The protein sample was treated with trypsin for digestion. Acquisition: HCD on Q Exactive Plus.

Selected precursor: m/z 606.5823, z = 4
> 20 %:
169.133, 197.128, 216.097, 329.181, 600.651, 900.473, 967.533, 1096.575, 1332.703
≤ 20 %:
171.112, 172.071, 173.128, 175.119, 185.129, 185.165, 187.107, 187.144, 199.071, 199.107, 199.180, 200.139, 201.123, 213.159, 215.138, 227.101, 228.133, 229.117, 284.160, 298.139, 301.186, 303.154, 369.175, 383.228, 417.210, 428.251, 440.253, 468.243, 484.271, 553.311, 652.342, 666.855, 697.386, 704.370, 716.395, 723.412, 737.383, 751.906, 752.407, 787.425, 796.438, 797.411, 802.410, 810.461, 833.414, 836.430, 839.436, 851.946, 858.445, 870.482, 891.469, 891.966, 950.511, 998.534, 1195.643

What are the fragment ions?
553.311 y4 | 723.412 y6 +GL | 870.482 y7 +F | 967.533 y8 +P | 484.271 y8++ | 1096.575 y9 +E | 1195.643 y10 +V | 1332.703 y11 +H | 666.855 y11++ | 716.395 y12++ +V | 751.906 y13++ +A | 787.425 y14++ +A | 851.946 y15++ +E | 900.473 y16++ +P | 600.651 y16+++ | 998.534 y18++ +PV | 216.097 b2 +TN | 329.181 b3 +I | 428.251 b4 +V | 950.511 y8-NH3 | 891.469 y16-H2O++ | 891.966 y16-NH3++ | 199.071 b2-NH3 | 301.186 a3 | 169.133 internal VP-CO | 171.112 internal AV | 185.165 internal IV-CO | 197.128 internal VP | 199.107 internal PE-CO | 200.139 internal NI-CO | 201.123 internal VE-CO | 213.159 internal IV | 227.101 internal PE | 228.133 internal NI | 229.117 internal VE | 298.139 internal PEA | 369.175 internal PEAA | 468.243 internal PEAAV | 752.407 y13++ M+1

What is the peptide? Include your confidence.
TNIVPVPEAAVHVEPFGLYSRK (confident, 99%)

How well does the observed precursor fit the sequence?
Calculated m/z: 606.5825; error: -0.3 ppm.

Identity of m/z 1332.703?
m/z 1332.703 corresponds to y11, i.e. the last 11 residues (HVEPFGLYSRK), charge 1+.

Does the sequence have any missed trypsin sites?
No cut occurred after R21, so the count is 1.

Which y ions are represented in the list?
y4, y6, y7, y8, y9, y10, y11, y12, y13, y14, y15, y16 and y18.